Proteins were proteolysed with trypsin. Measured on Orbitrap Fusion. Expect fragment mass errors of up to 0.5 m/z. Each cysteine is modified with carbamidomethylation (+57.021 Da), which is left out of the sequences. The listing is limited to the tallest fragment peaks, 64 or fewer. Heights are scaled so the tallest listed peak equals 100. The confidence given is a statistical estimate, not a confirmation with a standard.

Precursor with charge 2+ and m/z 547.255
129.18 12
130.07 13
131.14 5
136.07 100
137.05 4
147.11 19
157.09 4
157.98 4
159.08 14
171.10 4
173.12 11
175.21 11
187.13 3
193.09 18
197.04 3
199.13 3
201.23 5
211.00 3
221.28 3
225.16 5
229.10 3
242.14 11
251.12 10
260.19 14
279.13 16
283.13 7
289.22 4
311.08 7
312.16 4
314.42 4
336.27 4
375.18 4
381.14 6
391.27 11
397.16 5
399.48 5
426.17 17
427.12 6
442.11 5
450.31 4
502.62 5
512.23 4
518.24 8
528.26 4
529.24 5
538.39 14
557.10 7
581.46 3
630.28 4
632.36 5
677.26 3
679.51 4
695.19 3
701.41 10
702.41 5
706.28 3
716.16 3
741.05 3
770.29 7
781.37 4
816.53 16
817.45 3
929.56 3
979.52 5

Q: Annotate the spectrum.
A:
- 147.11: y1 +K
- 260.19: y2 +L
- 391.27: y3 +M
- 701.41: y5 +YF
- 816.53: y6 +D
- 979.52: y7 +Y
- 129.18: y1-H2O
- 130.07: y1-NH3
- 242.14: y2-H2O
- 375.18: b4-H2O
- 528.26: a5
- 136.07: Imm-Y
- 702.41: y5 iso1
- 817.45: y6 iso1

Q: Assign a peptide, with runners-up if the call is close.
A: GGYDYFMLK (confident)

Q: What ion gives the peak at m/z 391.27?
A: The signal at m/z 391.27 is annotated y3: the last 3 residues (MLK), charge 1+.

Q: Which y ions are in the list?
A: y1, y2, y3, y5, y6 and y7.

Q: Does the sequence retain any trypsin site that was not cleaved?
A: Zero missed sites.